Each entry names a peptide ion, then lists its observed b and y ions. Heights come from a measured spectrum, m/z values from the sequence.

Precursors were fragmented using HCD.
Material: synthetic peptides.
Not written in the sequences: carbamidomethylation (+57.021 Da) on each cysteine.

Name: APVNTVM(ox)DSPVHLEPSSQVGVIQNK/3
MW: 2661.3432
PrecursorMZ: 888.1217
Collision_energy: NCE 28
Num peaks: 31
147.113 12 y(1)
169.097 43 b(2)
261.156 19 y(2)
268.166 26 b(3)
382.208 15 b(4)
389.214 24 y(3)
483.256 12 b(5)
502.298 27 y(4)
578.820 16 y(11)^2+
582.325 11 b(6)
632.803 32 b(12)^2+
689.345 34 b(13)^2+
729.360 8 b(7)
753.867 79 b(14)^2+
757.457 10 y(7)
768.412 41 y(14)^2+
844.387 22 b(8)
845.909 9 b(16)^2+
889.425 13 b(17)^2+
909.989 35 y(17)^2+
1031.499 14 b(20)^2+
1041.020 36 y(19)^2+
1081.033 13 b(21)^2+
1090.554 31 y(20)^2+
1127.540 15 b(11)
1141.078 22 y(21)^2+
1156.632 100 y(11)
1198.100 49 y(22)^2+
1247.634 23 y(23)^2+
1285.675 46 y(12)
1398.759 17 y(13)

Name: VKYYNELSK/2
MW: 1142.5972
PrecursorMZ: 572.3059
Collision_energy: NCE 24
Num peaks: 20
147.113 4 y(1)
228.171 39 b(2)
234.145 6 y(2)
347.229 3 y(3)
391.234 8 b(3)
399.195 1 b(6)^2+
455.737 1 b(7)^2+
458.724 1 y(7)^2+
476.271 1 y(4)
499.253 1 b(8)^2+
522.772 51 y(8)^2+
554.297 1 b(4)
590.314 6 y(5)
668.340 1 b(5)
753.378 19 y(6)
797.383 1 b(6)
910.467 2 b(7)
916.441 100 y(7)
997.499 2 b(8)
1044.536 2 y(8)

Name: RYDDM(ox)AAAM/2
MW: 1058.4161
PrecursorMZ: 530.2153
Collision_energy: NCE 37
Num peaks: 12
150.058 100 y(1)
221.095 36 y(2)
275.616 3 b(4)^2+
320.172 5 b(2)
349.134 54 b(5)^2+
384.653 3 b(6)^2+
435.199 18 b(3)
550.226 97 b(4)
697.261 89 b(5)
768.298 94 b(6)
839.335 40 b(7)
910.372 14 b(8)

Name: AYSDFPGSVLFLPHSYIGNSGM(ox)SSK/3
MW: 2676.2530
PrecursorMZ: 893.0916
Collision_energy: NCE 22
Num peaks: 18
147.113 2 y(1)
235.108 15 b(2)
322.140 7 b(3)
437.167 9 b(4)
584.235 27 b(5)
690.814 10 y(13)^2+
747.356 6 y(14)^2+
820.891 5 y(15)^2+
877.433 12 y(16)^2+
896.414 3 y(9)
926.967 5 y(17)^2+
998.993 6 y(19)^2+
1047.520 100 y(20)^2+
1121.054 10 y(21)^2+
1178.568 7 y(22)^2+
1222.084 25 y(23)^2+
1222.565 32 b(23)^2+
1380.621 4 y(13)

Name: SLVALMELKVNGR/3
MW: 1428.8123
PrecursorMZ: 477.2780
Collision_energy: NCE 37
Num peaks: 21
175.119 16 y(1)
201.123 76 b(2)
232.140 10 y(2)
287.177 3 y(5)^2+
300.192 9 b(3)
343.719 13 y(6)^2+
346.183 37 y(3)
371.229 2 b(4)
408.240 12 y(7)^2+
445.252 72 y(4)
473.761 45 y(8)^2+
530.303 32 y(9)^2+
565.821 38 y(10)^2+
573.347 91 y(5)
615.353 15 b(6)
615.355 15 y(11)^2+
686.431 95 y(6)
815.473 100 y(7)
946.514 84 y(8)
1059.598 22 y(9)
1130.635 6 y(10)

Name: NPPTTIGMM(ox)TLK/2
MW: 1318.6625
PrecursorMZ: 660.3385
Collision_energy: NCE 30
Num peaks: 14
147.113 9 y(1)
212.103 18 b(2)
260.197 5 y(2)
309.156 7 b(3)
361.245 1 y(3)
508.280 5 y(4)
554.791 25 y(10)^2+
603.317 100 y(11)^2+
639.320 2 y(5)
696.342 52 y(6)
809.426 22 y(7)
910.474 24 y(8)
1011.521 18 y(9)
1108.574 66 y(10)

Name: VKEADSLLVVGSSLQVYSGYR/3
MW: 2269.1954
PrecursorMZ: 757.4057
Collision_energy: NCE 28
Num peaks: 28
175.119 18 y(1)
228.171 9 b(2)
395.204 17 y(3)
428.742 12 b(8)^2+
478.277 6 b(9)^2+
482.236 35 y(4)
527.811 5 b(10)^2+
543.277 5 b(5)
556.322 6 b(11)^2+
630.309 6 b(6)
645.299 100 y(5)
658.336 12 y(12)^2+
707.870 7 y(13)^2+
743.393 26 b(7)
744.367 75 y(6)
764.412 4 y(14)^2+
856.477 63 b(8)
872.426 97 y(7)
955.546 66 b(9)
985.510 32 y(8)
1054.614 12 b(10)
1072.542 21 y(9)
1111.636 5 b(11)
1159.574 25 y(10)
1216.596 55 y(11)
1285.700 5 b(13)
1315.664 20 y(12)
1414.733 6 y(13)

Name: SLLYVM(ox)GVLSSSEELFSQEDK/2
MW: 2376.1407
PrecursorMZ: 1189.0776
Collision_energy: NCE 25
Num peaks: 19
314.207 37 b(3)
477.271 15 b(4)
576.339 13 b(5)
606.273 62 y(5)
606.275 62 y(10)^2+
723.375 14 b(6)
753.341 32 y(6)
866.425 19 y(7)
879.464 32 b(8)
901.412 12 y(16)^2+
950.946 12 y(17)^2+
992.549 20 b(9)
1089.020 16 y(19)^2+
1211.543 36 y(10)
1298.575 62 y(11)
1385.607 99 y(12)
1498.691 100 y(13)
1654.781 68 y(15)
1801.816 46 y(16)

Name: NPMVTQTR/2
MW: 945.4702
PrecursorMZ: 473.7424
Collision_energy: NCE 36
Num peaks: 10
175.119 20 y(1)
212.103 11 b(2)
276.167 11 y(2)
343.143 10 b(3)
404.225 17 y(3)
416.721 5 y(7)^2+
505.273 78 y(4)
604.341 100 y(5)
735.382 56 y(6)
832.435 5 y(7)